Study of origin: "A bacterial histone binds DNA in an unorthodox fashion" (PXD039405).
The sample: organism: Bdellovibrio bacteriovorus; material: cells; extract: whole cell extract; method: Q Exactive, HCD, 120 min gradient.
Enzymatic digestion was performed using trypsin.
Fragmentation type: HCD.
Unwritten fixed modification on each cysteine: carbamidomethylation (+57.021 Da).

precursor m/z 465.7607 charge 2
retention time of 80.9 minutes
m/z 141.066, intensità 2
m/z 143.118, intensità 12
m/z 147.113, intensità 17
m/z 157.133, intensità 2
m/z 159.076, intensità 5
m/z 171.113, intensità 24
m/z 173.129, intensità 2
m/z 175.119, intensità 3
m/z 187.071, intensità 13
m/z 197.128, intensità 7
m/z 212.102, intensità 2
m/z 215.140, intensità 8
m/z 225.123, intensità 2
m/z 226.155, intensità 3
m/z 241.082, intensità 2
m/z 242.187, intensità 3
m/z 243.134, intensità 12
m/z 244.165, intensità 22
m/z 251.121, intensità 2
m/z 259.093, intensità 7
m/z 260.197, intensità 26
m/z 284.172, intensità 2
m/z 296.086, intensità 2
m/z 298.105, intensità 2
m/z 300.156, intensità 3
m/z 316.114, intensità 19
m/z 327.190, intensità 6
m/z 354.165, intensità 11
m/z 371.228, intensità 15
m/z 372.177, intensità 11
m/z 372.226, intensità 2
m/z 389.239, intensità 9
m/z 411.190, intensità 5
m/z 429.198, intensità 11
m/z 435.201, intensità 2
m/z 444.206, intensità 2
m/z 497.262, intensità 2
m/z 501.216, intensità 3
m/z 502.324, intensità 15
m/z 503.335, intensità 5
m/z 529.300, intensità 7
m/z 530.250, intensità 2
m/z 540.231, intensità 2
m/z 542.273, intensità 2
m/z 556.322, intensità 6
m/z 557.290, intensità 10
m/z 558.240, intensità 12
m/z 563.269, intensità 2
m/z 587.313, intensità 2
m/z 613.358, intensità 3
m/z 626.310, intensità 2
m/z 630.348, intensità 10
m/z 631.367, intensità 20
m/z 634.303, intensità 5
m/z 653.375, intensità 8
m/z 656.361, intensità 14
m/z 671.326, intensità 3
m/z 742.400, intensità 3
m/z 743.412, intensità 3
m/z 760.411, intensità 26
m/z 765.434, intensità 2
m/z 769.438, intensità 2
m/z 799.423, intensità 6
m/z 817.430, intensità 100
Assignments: 143.118 = a2, 147.113 = y1, 159.076 = internal GE-CO, 171.113 = b2, 187.071 = internal GE, 215.140 = internal EL-CO, 225.123 = internal EL-H2O, 241.082 = internal EE-H2O, 242.187 = y2-H2O, 243.134 = internal EL, 259.093 = internal EE, 260.197 = y2, 298.105 = internal GEE-H2O, 300.156 = b3, 316.114 = internal GEE, 354.165 = internal EEL-H2O, 371.228 = y3-H2O, 372.177 = internal EEL, 389.239 = y3, 411.190 = b4-H2O, 429.198 = b4, 501.216 = internal EELE, 502.324 = y4, 613.358 = y5-H2O, 631.367 = y5, 671.326 = b6, 742.400 = y6-H2O, 760.411 = y6, 799.423 = y7-H2O, 817.430 = y7
First choice: LGEELELK - 0.99
Chemical formula: C41H71N9O15
Monoisotopic mass: 929.5070 Da
Share of listed intensity explained: 72%
Cleavages seen: 7 of 7
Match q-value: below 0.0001
From protein: Peptide chain release factor 2 (prfB, A0A1Z3N9J7)
Protein positions: 146-153
Protein's organism: Bdellovibrio bacteriovorus
Residues the ladder does not order: none